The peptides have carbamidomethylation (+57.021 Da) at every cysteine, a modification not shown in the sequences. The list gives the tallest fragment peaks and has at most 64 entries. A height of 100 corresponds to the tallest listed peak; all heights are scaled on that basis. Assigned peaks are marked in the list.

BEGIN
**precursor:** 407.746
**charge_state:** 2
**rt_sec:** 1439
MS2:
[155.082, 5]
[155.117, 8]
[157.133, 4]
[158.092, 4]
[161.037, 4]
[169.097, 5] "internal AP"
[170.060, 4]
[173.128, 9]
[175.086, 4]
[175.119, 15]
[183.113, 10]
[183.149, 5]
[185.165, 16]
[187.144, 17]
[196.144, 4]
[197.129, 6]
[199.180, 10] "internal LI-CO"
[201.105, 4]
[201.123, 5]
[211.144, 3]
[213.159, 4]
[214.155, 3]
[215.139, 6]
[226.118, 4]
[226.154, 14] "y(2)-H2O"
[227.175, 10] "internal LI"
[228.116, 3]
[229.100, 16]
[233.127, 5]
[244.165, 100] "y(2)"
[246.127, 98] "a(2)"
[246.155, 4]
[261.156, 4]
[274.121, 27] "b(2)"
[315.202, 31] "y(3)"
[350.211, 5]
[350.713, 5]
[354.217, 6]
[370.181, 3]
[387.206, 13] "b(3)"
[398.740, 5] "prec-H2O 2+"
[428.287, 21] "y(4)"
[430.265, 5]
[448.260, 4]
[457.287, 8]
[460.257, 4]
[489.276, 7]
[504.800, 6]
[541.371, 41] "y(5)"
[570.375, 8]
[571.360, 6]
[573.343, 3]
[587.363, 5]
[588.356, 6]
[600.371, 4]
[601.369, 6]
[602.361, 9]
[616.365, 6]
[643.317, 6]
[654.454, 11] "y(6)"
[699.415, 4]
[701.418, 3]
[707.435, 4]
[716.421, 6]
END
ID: CLILAPK
How sure: secure
Formula: C37H67N9O9S
Theoretical neutral mass: 813.4782 Da
Share of listed intensity explained: 56%
Order not shown by the fragments: P6-K7

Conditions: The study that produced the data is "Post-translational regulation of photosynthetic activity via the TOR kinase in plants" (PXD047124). Sample origin: Nicotiana benthamiana. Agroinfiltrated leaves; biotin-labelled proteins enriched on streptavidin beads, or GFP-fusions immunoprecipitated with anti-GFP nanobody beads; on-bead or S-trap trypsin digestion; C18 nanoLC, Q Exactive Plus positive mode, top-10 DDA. Sample conditions: material: leaf; treatment: biotin labelling; time: 2 h; extract: streptavidin enrichment of biotinylated proteins. enzyme=trypsin. The fragments were produced by HCD.